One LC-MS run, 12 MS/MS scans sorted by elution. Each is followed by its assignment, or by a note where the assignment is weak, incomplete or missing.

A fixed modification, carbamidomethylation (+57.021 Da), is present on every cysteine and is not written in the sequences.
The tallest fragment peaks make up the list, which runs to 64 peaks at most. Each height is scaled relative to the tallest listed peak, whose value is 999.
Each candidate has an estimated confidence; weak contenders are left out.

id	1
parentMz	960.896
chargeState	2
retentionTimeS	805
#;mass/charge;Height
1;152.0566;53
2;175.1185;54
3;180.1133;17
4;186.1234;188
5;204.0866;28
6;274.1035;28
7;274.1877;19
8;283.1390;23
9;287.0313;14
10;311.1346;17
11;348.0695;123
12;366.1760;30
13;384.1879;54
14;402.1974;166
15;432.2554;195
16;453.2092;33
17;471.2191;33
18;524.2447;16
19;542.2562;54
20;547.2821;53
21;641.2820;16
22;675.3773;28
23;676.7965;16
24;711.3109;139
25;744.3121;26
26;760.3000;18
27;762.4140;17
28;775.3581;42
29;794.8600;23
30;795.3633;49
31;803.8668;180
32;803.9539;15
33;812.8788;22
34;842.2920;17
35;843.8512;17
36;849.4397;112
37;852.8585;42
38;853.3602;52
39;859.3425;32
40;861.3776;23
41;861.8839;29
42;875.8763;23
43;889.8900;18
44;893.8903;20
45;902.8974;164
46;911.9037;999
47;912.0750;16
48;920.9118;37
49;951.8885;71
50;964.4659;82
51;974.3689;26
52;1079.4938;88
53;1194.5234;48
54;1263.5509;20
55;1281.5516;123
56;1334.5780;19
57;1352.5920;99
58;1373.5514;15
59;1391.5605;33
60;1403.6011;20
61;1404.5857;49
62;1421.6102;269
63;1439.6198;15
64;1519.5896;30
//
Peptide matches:
1) TN[+0.9840]GKS[+79.9663]ASDDDSSKDGTVR (probable)
Formula: C70H118N23O38P
Calculated mass: 1919.7746 Da
Cleavages seen: 15 of 17
Measured neutral mass: 1919.777 Da
Assigned peaks:
y(1): 175.12
int(GK): 186.12
b(3): 274.10
y(2): 274.19
b(4)-H2O: 384.19
b(4): 402.20
y(4): 432.26
b(5)-H3PO4: 471.22
b(6)-H3PO4: 542.26
y(5): 547.28
y(12)++: 641.28
y(6): 675.38
y(13)++: 676.80
y(14)-H3PO4++: 711.31
b(8)-H3PO4: 744.31
y(14)++: 760.30
y(7): 762.41
y(15)-H3PO4++: 775.36
y(16)-H3PO4++: 803.87
b(8): 842.29
y(16)-H2O++: 843.85
y(8): 849.44
y(16)++: 852.86
y(16)++ 13C: 853.36
b(9)-H3PO4: 859.34
y(17)-H3PO4++: 861.38
y(17)-H3PO4++ 13C: 861.88
prec-H3PO4++: 911.90
prec-H2O++: 951.89
y(9): 964.47
b(10)-H3PO4: 974.37
y(10): 1079.49
y(11): 1194.52
y(12)-H2O: 1263.55
y(12): 1281.55
y(13)-H2O: 1334.58
y(13): 1352.59
b(14)-H3PO4: 1391.56
y(14)-H3PO4: 1421.61
y(14): 1519.59

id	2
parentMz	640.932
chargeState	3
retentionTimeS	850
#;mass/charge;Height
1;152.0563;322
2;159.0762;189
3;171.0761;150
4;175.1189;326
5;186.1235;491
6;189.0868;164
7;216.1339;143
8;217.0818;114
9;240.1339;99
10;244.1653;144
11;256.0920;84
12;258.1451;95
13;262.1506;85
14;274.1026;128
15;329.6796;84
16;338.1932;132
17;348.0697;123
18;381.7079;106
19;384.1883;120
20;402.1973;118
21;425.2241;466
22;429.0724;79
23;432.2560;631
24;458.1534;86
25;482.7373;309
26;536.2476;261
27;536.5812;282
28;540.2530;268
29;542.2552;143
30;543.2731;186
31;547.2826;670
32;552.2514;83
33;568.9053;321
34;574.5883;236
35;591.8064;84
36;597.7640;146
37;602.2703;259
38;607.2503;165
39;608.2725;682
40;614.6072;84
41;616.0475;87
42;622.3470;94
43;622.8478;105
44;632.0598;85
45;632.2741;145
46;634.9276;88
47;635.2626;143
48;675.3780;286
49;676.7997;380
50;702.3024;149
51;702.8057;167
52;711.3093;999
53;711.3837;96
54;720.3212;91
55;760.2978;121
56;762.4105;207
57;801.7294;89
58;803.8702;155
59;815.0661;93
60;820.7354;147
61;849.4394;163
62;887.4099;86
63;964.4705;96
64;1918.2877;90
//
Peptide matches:
1) TN[+0.9840]GKS[+79.9663]ASDDDSSKDGTVR (probable)
Formula: C70H118N23O38P
Calculated mass: 1919.7746 Da
Cleavages seen: 14 of 17
Measured neutral mass: 1919.774 Da
Assigned peaks:
int(AS): 159.08
y(1): 175.12
int(GK): 186.12
a(2): 189.09
int(SK): 216.13
b(2): 217.08
int(GTV-H2O): 240.13
b(3)-H2O: 256.09
int(GTV): 258.15
b(3): 274.10
y(6)-NH3++: 329.68
y(6)++: 338.19
y(7)++: 381.71
b(4)-H2O: 384.19
b(4): 402.20
y(8)++: 425.22
y(4): 432.26
y(9)++: 482.74
y(10)++: 540.25
b(6)-H3PO4: 542.26
y(5): 547.28
y(16)+++: 568.91
y(11)++: 597.76
y(17)+++: 607.25
prec-H3PO4+++: 608.27
y(12)-H2O++: 632.27
prec-H2O+++: 634.93
prec-H2O+++ 13C: 635.26
y(6): 675.38
y(13)++: 676.80
y(14)-H3PO4++: 711.31
y(14)++: 760.30
y(7): 762.41
y(16)-H3PO4++: 803.87
y(8): 849.44
y(9): 964.47

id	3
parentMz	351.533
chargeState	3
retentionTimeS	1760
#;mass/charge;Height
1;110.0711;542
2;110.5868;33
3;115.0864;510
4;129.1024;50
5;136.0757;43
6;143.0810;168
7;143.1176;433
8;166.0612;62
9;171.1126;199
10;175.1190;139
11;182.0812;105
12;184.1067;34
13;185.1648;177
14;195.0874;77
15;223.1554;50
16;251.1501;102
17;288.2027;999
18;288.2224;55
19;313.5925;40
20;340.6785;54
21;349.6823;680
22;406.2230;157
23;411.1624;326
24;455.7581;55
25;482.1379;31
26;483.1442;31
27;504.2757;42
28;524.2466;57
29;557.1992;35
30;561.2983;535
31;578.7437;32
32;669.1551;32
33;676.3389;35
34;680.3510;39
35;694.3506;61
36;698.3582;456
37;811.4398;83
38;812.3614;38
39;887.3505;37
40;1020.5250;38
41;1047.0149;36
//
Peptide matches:
1) AAVIHGTDLR (secure)
Formula: C45H77N15O14
Calculated mass: 1051.5774 Da
Cleavages seen: 7 of 9
Measured neutral mass: 1051.577 Da
Assigned peaks:
Imm-H: 110.07
a(2): 115.09
b(2): 143.08
int(AV-CO): 143.12
int(AV): 171.11
y(1): 175.12
int(HG): 195.09
int(IH-CO): 223.16
int(IH): 251.15
y(2): 288.20
y(6)-H2O++: 340.68
y(6)++: 349.68
y(7)++: 406.22
int(HGTD): 411.16
y(8)++: 455.76
y(4): 504.28
y(5): 561.30
y(6)-H2O: 680.35
y(6): 698.36
y(7): 811.44

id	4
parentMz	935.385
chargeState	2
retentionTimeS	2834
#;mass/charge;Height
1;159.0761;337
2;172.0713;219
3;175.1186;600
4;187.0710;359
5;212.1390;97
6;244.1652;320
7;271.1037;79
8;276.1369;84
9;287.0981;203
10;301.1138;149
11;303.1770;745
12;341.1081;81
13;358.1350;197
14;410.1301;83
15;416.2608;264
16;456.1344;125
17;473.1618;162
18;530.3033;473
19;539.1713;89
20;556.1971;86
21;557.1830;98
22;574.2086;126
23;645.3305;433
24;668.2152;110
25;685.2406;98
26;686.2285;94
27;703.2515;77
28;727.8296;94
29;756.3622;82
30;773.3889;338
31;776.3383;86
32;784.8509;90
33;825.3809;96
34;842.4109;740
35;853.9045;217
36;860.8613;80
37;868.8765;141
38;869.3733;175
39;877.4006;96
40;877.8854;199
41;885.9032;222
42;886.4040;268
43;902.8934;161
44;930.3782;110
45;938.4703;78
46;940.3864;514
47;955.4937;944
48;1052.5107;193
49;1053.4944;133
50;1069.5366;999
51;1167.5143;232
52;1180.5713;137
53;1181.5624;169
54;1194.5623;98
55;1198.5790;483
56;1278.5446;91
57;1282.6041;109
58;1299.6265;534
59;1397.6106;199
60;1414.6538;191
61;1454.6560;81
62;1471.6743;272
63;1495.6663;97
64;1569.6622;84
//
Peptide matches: not identified
Measured neutral mass: 1868.755 Da

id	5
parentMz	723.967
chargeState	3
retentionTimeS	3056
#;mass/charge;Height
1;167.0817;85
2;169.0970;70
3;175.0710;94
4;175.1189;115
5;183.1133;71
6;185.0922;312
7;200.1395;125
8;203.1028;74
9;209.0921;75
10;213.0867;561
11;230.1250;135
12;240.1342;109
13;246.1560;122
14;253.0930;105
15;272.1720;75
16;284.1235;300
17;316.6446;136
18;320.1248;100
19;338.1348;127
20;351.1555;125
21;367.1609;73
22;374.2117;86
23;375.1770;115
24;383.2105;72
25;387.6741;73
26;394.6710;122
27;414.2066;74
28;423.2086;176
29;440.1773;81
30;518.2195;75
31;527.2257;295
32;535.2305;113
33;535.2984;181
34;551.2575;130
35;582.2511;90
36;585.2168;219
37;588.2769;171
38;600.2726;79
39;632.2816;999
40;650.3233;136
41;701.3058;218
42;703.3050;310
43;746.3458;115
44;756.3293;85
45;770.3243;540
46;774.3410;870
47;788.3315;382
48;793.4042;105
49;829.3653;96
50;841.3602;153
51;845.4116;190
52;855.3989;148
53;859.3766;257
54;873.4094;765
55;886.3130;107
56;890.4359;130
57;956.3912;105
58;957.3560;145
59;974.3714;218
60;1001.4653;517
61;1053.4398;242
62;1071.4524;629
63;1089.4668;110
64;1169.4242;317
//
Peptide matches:
1) SSYIHDAVQPDAS[+79.9663]SPCQ[+0.9840]AR (probable)
Formula: C86H133N26O36PS
Calculated mass: 2168.8834 Da
Cleavages seen: 13 of 18
Measured neutral mass: 2168.879 Da
Assigned peaks:
int(SP-H2O): 167.08
b(2): 175.07
y(1): 175.12
int(SP): 185.09
int(PD): 213.09
y(2): 246.16
int(HD): 253.09
int(PDA): 284.12
y(5)++: 316.64
b(3)-H2O: 320.12
b(3): 338.13
y(6)-H2O++: 351.16
b(7)++: 387.67
y(7)-H3PO4++: 394.67
y(4): 535.23
y(10)++: 585.22
b(5): 588.28
y(5): 632.28
y(6)-H2O: 701.31
b(6): 703.31
a(7): 746.35
b(7)-H2O: 756.33
b(7): 774.34
y(7)-H3PO4: 788.33
a(8): 845.41
b(8)-H2O: 855.40
y(8)-H3PO4: 859.38
b(8): 873.41
y(7): 886.31
y(8): 957.36
b(9): 1001.47
y(10)-H3PO4: 1071.45
y(10): 1169.42

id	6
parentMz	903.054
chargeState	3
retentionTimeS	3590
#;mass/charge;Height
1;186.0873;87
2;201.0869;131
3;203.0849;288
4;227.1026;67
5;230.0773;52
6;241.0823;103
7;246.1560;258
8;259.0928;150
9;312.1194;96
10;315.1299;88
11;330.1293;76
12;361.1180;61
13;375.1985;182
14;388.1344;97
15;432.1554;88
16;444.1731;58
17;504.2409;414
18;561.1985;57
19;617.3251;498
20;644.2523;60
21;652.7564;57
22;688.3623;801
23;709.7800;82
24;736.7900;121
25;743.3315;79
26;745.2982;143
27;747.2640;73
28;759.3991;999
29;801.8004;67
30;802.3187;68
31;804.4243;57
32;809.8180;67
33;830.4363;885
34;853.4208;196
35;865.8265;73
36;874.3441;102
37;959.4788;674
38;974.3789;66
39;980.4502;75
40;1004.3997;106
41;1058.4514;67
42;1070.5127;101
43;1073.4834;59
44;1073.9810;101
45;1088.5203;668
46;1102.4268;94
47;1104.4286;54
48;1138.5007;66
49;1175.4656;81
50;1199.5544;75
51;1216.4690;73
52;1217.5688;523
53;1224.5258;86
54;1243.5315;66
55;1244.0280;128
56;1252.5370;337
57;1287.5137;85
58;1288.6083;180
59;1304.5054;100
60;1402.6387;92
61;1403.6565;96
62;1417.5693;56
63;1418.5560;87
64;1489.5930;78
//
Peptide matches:
1) AMGGDEGEKEGNENAEEEAAAIEEAR as its M+1 isotope (secure)
Formula: C106H168N32O49S
Calculated mass: 2705.1359 Da
Cleavages seen: 18 of 25
Measured neutral mass: 2706.140 Da (M+1 peak)
Assigned peaks:
int(NA): 186.09
int(AE): 201.09
b(2): 203.08
int(GGD): 230.08
int(EE-H2O): 241.08
y(2): 246.16
int(EE): 259.09
int(AEE-H2O): 312.12
int(ENA): 315.13
int(AEE): 330.13
int(MGGD): 361.12
y(3): 375.20
int(EEE): 388.13
b(5): 432.16
int(ENAE): 444.17
y(4): 504.24
b(6): 561.20
y(5): 617.33
b(13)++: 652.76
y(6): 688.36
b(14)++: 709.78
b(15)-NH3++: 736.79
b(15)++: 745.30
b(8): 747.26
y(7): 759.40
b(16)++: 809.82
y(8): 830.44
b(17)-NH3++: 865.83
b(17)++: 874.34
y(9): 959.48
b(19)++: 974.38
y(18)++: 980.45
b(10): 1004.40
y(10)-H2O: 1070.51
y(20)++: 1073.48
y(20)++ 13C: 1073.98
y(10): 1088.52
b(12): 1175.47
y(11)-H2O: 1199.55
y(11): 1217.57
y(24)-H2O++: 1243.53
y(24)-NH3++: 1244.03
y(24)++: 1252.54
y(12): 1288.61
b(13): 1304.51
y(13): 1402.64
b(14): 1418.56
b(15): 1489.59

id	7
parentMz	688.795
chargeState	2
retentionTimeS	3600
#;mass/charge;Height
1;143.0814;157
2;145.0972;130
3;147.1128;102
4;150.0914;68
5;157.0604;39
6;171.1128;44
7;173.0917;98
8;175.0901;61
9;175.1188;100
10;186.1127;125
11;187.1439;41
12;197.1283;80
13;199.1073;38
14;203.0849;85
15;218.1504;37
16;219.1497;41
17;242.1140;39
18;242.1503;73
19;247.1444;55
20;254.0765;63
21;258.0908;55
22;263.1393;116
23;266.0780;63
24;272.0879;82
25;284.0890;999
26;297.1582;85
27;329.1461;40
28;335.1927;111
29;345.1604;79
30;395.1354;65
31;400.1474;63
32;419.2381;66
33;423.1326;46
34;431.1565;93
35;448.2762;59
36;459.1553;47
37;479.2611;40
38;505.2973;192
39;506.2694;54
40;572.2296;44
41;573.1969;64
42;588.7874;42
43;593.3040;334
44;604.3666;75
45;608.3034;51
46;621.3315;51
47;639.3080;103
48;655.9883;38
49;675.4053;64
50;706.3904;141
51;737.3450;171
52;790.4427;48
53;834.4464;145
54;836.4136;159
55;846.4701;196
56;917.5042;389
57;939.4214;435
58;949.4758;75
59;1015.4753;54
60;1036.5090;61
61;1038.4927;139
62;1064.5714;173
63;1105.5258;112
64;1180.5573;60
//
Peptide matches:
1) TAS[+79.9663]SDQLSSRPF as its M+1 isotope (probable)
Formula: C54H87N16O24P
Calculated mass: 1374.5817 Da
Cleavages seen: 9 of 11
Measured neutral mass: 1375.575 Da (M+1 peak)
Assigned peaks:
a(2): 145.10
b(2): 173.09
b(3)-H3PO4: 242.11
y(2): 263.14
b(4)-H3PO4: 329.15
y(3): 419.24
y(4): 506.27
b(6)-H3PO4: 572.23
y(11)-H3PO4++: 588.79
y(5): 593.30
prec-H3PO4++: 639.31
y(6): 706.39
y(7): 834.45
y(8): 949.48
b(10)-H3PO4: 1015.48
y(9): 1036.51
y(10)-H3PO4: 1105.53

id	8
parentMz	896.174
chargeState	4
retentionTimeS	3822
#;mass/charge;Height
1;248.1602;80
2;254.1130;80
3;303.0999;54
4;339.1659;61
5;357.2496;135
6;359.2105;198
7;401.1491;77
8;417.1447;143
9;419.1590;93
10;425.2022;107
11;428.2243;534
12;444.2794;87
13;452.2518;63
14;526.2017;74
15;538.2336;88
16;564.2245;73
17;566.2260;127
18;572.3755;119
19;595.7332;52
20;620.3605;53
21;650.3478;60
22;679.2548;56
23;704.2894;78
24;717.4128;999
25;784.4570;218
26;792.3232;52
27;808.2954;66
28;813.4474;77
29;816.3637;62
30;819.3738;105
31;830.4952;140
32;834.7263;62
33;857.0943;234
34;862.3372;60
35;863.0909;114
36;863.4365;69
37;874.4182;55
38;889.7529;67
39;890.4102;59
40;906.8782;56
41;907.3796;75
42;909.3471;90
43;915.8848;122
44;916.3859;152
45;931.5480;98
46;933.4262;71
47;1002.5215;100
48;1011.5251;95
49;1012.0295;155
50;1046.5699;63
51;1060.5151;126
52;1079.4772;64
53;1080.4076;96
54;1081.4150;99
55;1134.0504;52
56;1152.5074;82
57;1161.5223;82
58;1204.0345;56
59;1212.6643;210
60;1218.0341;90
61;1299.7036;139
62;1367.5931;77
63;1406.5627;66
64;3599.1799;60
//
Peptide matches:
1) RT[+79.9663]STPPVNNTDQLSSHPASSYNTN[+0.9840]TLPTASITK (probable)
Formula: C147H238N43O59P
Calculated mass: 3580.6683 Da
Cleavages seen: 11 of 32
Measured neutral mass: 3580.667 Da
Assigned peaks:
y(2): 248.16
y(7)++: 359.21
b(4)-H3PO4: 428.22
b(4): 526.20
y(6): 620.36
y(7): 717.41
b(7): 819.37
y(8): 830.50
b(8)-NH3: 916.39
y(9): 931.55
b(8): 933.43
y(10): 1046.57
b(20)++: 1079.48
b(21)-NH3++: 1152.51
b(22)++: 1218.03
b(25)-H2O++: 1367.59

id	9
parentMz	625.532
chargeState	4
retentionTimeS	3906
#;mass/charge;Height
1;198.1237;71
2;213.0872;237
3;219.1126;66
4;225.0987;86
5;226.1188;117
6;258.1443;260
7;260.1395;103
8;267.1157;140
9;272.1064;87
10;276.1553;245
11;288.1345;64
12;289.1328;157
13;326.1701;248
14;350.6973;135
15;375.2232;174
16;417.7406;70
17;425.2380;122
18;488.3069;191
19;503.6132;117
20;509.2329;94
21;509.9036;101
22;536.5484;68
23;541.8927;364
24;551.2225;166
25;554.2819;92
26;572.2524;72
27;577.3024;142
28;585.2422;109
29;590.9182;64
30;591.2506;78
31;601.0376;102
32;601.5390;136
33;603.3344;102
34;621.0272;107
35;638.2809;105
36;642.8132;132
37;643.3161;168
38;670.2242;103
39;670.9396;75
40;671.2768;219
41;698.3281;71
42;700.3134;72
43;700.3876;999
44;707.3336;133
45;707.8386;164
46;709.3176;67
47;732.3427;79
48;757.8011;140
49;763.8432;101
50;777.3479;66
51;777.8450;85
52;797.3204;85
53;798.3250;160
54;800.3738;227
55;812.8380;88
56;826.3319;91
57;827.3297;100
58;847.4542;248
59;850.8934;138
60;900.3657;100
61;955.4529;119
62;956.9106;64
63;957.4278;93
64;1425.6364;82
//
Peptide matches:
1) KCS[+79.9663]VDKTWEGQDHFPDIVEK as its M+1 isotope (secure)
Formula: C106H161N28O38PS
Calculated mass: 2497.0985 Da
Cleavages seen: 13 of 19
Measured neutral mass: 2498.099 Da (M+1 peak)
Assigned peaks:
int(PD): 213.09
y(2)-H2O: 258.14
int(TW-CO): 260.14
b(2)-NH3: 272.11
y(2): 276.16
int(TW): 288.13
b(2): 289.13
int(PDI): 326.17
y(6)++: 350.70
y(3): 375.22
int(PDIV): 425.24
y(4): 488.31
b(13)+++: 551.22
int(PDIVE): 554.28
b(5)-H3PO4: 572.25
y(5): 603.33
prec-NH3++++: 621.03
y(11)++: 642.81
y(11)++ 13C: 643.32
b(5): 670.22
b(16)+++: 670.94
b(16)+++ 13C: 671.28
y(12)-H2O++: 698.33
y(6): 700.39
y(12)++: 707.33
y(12)++ 13C: 707.84
b(12)++: 757.80
b(13)-H3PO4++: 777.35
b(13)-H3PO4++ 13C: 777.85
b(6): 798.33
y(13)++: 800.37
b(13)++: 826.33
y(7): 847.45
y(14)++: 850.89
b(16)-H3PO4++: 956.91

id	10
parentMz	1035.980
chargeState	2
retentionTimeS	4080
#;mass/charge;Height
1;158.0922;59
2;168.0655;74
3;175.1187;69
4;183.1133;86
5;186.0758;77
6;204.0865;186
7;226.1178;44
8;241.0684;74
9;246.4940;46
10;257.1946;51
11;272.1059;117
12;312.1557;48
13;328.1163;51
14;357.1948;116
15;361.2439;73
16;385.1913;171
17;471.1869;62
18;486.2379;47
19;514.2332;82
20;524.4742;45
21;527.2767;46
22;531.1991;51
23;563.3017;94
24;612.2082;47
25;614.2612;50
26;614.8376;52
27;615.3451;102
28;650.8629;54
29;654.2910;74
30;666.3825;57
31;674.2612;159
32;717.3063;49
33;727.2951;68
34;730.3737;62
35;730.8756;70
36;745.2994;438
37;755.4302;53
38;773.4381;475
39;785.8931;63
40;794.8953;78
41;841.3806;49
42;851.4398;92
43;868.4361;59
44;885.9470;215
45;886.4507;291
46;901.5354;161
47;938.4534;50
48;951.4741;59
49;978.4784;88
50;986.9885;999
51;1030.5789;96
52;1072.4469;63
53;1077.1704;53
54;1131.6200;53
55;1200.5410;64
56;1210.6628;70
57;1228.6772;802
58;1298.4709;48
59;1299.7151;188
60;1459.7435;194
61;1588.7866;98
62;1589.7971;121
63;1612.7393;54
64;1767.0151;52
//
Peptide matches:
1) AMS[+79.9663]LQ[+0.9840]CAPTEKPLSDTIK (probable)
Formula: C84H144N21O33PS2
Calculated mass: 2069.9414 Da
Cleavages seen: 11 of 17
Measured neutral mass: 2069.945 Da
Assigned peaks:
b(3)-H3PO4: 272.11
y(3): 361.24
b(4)-H3PO4: 385.19
b(5)-H3PO4: 514.23
y(5): 563.30
b(5): 612.21
y(11)++: 614.84
int(PTEKPL): 666.38
b(6)-H3PO4: 674.26
y(13)++: 730.37
y(13)++ 13C: 730.88
b(7)-H3PO4: 745.30
y(7)-H2O: 755.43
y(7): 773.44
y(14)-H2O++: 785.89
y(14)++: 794.90
y(15)++: 851.44
y(16)-H3PO4++: 885.95
y(16)-H3PO4++ 13C: 886.45
y(8): 901.54
y(17)-H3PO4++: 951.47
prec-H3PO4++: 986.99
y(9): 1030.58
b(10)-H3PO4: 1072.45
y(10): 1131.62
b(11)-H3PO4: 1200.54
y(11)-H2O: 1210.66
y(11): 1228.68
y(12): 1299.72
y(13): 1459.74
y(14): 1588.79
y(14) 13C: 1589.80
b(15)-H3PO4: 1612.74

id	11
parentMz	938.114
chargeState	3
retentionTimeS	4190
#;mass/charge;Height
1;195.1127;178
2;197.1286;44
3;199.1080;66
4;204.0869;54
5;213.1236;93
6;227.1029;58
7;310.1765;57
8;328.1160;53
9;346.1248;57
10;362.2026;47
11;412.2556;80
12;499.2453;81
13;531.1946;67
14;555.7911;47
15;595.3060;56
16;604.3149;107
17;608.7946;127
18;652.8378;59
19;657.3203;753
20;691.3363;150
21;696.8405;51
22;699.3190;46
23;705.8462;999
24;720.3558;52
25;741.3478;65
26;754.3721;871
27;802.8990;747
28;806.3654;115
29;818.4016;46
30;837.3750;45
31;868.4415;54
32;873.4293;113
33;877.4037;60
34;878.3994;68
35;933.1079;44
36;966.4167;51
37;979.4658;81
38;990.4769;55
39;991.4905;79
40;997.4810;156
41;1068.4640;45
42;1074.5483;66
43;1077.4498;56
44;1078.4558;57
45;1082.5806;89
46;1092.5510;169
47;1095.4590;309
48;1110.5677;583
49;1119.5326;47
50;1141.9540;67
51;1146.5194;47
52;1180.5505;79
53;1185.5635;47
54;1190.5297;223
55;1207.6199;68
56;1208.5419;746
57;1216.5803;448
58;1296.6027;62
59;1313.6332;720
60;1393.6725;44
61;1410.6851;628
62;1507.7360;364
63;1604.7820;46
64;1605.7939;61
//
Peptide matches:
1) KTLS[+79.9663]PTEEELPPPPPELADSNQGGTK (probable)
2) KT[+79.9663]LSPTEEELPPPPPELADSNQGGTK (outside chance)
The doubt is over which residue is modified.
Formula: C118H191N30O47P
Calculated mass: 2811.3216 Da
Cleavages seen: 14 of 25
Measured neutral mass: 2811.320 Da
Assigned peaks for the leading candidate:
int(PP): 195.11
int(PT): 199.11
b(2)-NH3: 213.12
int(PE): 227.10
y(4): 362.20
b(4)-H3PO4: 412.26
b(9)-H3PO4++: 499.25
b(10)-H3PO4++: 555.79
y(12)++: 608.79
b(12)-H3PO4++: 652.84
y(13)++: 657.32
y(7): 691.34
y(14)-H2O++: 696.84
int(PTEEEL): 699.32
y(14)++: 705.85
b(13)-H2O++: 741.35
y(15)++: 754.37
y(16)++: 802.90
y(8): 806.37
b(7): 837.38
b(8)-H3PO4: 868.44
y(9): 877.40
b(8): 966.42
y(10): 990.48
b(9)-H3PO4: 997.48
b(9)-H2O: 1077.45
b(9)-H2O 13C: 1078.46
b(9): 1095.46
b(10)-H3PO4: 1110.57
y(11): 1119.53
a(10): 1180.55
b(10)-H2O: 1190.53
b(11)-H3PO4: 1207.62
b(10): 1208.54
y(12): 1216.58
y(13)-NH3: 1296.60
y(13): 1313.63
y(14): 1410.69
y(15): 1507.74
y(16): 1604.78
y(16) 13C: 1605.79

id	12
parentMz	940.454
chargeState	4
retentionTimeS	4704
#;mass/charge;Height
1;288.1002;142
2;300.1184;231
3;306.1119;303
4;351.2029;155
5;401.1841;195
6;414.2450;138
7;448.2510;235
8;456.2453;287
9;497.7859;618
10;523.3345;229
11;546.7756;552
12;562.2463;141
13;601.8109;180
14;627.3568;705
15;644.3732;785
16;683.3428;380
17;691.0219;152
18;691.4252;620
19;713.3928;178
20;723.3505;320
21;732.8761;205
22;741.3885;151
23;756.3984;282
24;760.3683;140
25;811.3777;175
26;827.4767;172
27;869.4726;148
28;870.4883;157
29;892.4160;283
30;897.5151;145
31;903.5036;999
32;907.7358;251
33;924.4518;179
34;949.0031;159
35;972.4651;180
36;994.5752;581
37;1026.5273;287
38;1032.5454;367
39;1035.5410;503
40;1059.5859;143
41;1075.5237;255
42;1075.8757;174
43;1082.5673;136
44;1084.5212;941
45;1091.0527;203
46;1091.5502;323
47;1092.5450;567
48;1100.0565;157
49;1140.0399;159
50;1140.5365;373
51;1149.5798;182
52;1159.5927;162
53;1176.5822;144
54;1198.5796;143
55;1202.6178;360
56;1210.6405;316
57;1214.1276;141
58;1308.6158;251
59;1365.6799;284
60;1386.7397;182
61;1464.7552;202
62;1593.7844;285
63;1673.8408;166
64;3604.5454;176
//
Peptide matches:
1) AM[+15.9949]SLQCAPTEKPLSDTIKS[+79.9663]PVVSEPAIS[+79.9663]PVSSVR as its M+1 isotope (uncertain)
2) AM[+15.9949]SLQCAPTEKPLS[+79.9663]DTIKSPVVSEPAIS[+79.9663]PVSSVR as its M+1 isotope (outside chance)
3) AM[+15.9949]SLQCAPTEKPLSDT[+79.9663]IKSPVVSEPAIS[+79.9663]PVSSVR as its M+1 isotope (outside chance)
The doubt is over which residue is modified.
Measured neutral mass: 3757.787 Da (M+1 peak)
Assigned peaks for the leading candidate:
b(3)-H2O: 288.10
b(3): 306.11
b(4)-H2O: 401.18
y(4): 448.25
int(PTEK): 456.25
y(10)-H3PO4++: 497.79
y(10)++: 546.78
y(6): 644.37
y(7)-H3PO4: 713.39
y(7): 811.38
y(9)-H3PO4: 897.52
y(8): 924.45
y(10)-H3PO4: 994.58
y(10)-NH3: 1075.52
y(10): 1092.55
y(12)-H3PO4: 1210.64
y(23)-H3PO4++: 1214.13
y(12): 1308.62

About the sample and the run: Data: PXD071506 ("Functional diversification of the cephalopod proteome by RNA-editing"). Species listed for the study: Homo sapiens and Doryteuthis pealeii. Proteins were cut into peptides with trypsin. Acquired on Orbitrap Exploris 480 with HCD.